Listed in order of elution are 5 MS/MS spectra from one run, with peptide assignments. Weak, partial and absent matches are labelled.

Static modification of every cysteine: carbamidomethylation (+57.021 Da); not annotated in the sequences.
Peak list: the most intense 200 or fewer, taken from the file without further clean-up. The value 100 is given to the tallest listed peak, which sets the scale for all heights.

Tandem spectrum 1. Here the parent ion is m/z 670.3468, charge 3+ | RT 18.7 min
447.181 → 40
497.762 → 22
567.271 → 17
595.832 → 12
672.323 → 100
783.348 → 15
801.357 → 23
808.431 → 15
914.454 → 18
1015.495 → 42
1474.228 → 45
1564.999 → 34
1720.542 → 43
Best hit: GDHKEKISVTLEPKPDES
Assignment confidence: 90%
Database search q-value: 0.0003; Precursor neutral mass: 2008.019 Da; Order not shown by the fragments: G1-I7, S8-V9, P13-K14, P15-S18
Annotated peaks: 447.181 [y4], 497.762 [b9++], 595.832 [b11-H2O++], 672.323 [y6], 783.348 [y7-H2O], 801.357 [y7], 808.431 [b7], 914.454 [y8], 1015.495 [y9]

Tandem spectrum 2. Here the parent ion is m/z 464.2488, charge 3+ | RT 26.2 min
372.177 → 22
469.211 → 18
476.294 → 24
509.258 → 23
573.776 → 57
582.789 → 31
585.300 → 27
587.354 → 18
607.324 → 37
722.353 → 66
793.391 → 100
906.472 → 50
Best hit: LIEELADMSKNK
Assignment confidence: 90%
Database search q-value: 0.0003; Precursor neutral mass: 1389.725 Da; Order not shown by the fragments: M8-K12
Annotated peaks: 372.177 [internal IEE], 509.258 [y9-H2O++], 573.776 [y10-H2O++], 582.789 [y10++], 607.324 [y5], 722.353 [y6], 793.391 [y7], 906.472 [y8]

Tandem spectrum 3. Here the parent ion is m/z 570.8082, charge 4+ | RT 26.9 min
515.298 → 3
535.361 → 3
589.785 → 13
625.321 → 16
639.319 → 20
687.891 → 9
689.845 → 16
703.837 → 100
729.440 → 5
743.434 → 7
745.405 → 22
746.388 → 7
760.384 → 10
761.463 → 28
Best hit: RPSSSFRESGSVEIPEFLKK
Assignment confidence: 90%
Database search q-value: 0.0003; Precursor neutral mass: 2279.204 Da; Order not shown by the fragments: R1-S11, P15-E16, F17-K20
Annotated peaks: 535.361 [y4], 589.785 [b11++], 639.319 [b12++], 703.837 [b13++], 760.384 [b14++], 761.463 [y6]

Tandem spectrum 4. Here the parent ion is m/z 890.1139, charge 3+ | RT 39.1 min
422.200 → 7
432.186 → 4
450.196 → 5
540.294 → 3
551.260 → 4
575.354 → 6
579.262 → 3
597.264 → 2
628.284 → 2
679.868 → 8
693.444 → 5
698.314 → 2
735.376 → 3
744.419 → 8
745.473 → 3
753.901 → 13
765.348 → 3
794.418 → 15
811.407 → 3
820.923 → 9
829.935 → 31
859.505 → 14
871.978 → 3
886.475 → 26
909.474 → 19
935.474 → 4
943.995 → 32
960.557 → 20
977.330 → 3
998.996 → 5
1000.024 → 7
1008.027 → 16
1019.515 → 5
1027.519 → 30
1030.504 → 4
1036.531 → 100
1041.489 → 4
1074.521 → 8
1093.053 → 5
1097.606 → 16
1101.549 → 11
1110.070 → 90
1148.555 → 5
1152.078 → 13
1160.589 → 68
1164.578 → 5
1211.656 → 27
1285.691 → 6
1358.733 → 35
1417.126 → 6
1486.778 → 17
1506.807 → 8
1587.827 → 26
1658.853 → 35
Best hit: GAGYTFGQDIATQFNHTNGLSLISR
Assignment confidence: 99%
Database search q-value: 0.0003; Organism: Arabidopsis thaliana; Precursor neutral mass: 2667.320 Da; Order not shown by the fragments: G1-Y4, G19-L20, S21-R25
Annotated peaks: 432.186 [b5-H2O], 450.196 [b5], 540.294 [y10-H2O++], 575.354 [y5], 579.262 [b6-H2O], 597.264 [b6], 679.868 [y12++], 735.376 [y13-NH3++], 745.473 [y7], 794.418 [y14++], 820.923 [y15-H2O++], 829.935 [y15++], 859.505 [y8], 886.475 [y16++], 935.474 [y17-NH3++], 943.995 [y17++], 960.557 [y9], 998.996 [y18-H2O++], 1008.027 [y18++], 1027.519 [y19-H2O++], 1036.531 [y19++], 1097.606 [y10], 1101.549 [y20-NH3++], 1110.070 [y20++], 1152.078 [y21-NH3++], 1160.589 [y21++], 1211.656 [y11], 1358.733 [y12], 1486.778 [y13], 1587.827 [y14], 1658.853 [y15]

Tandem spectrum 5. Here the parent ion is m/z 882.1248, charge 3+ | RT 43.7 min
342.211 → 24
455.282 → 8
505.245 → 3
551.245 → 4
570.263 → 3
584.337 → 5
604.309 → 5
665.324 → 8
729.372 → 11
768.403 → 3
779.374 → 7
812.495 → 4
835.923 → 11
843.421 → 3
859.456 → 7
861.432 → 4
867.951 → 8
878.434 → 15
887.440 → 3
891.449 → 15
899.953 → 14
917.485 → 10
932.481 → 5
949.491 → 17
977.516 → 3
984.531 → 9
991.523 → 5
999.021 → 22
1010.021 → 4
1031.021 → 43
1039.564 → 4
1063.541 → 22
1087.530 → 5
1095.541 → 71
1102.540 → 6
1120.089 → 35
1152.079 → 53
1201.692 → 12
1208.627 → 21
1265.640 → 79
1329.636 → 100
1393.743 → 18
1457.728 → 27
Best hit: DILLEYVQNVKPEFM[Oxidation]EMFVKR
Assignment confidence: 55%
Lower-ranked matches: DILLEYVQNVKPEFMEM[Oxidation]FVKR 35%
Positional isomers that this scan does not fully resolve.
Precursor neutral mass: 2643.353 Da
Annotated peaks (first sequence): 455.282 [b4], 505.245 [internal YVQN], 584.337 [b5], 665.324 [y10++], 729.372 [y11++], 835.923 [y13++], 867.951 [y14-CH4SO++], 891.449 [y14-NH3++], 899.953 [y14++], 917.485 [y15-CH4SO++], 949.491 [y15++], 999.021 [y16-CH4SO++], 1031.021 [y16++], 1063.541 [y17-CH4SO++], 1095.541 [y17++], 1120.089 [y18-CH4SO++], 1152.079 [y18++], 1208.627 [y19++], 1265.640 [y10-CH4SO], 1329.636 [y10], 1457.728 [y11]

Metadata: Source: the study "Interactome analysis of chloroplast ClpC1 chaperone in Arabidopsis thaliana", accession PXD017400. Derived from Arabidopsis thaliana. In vivo substrate trapping of the chloroplast chaperone CLPC1 in Arabidopsis thaliana. Rosette leaf extracts from plants expressing STREPII-tagged CLPC1 wild type or a Walker B trap mutant were affinity purified and analysed by gel-slice LC-MS/MS to find enriched interactors. Conditions of this sample: material: rosette leaf, StrepTactin affinity eluate. Cleaved with trypsin. Mass spectrometer: Q Exactive.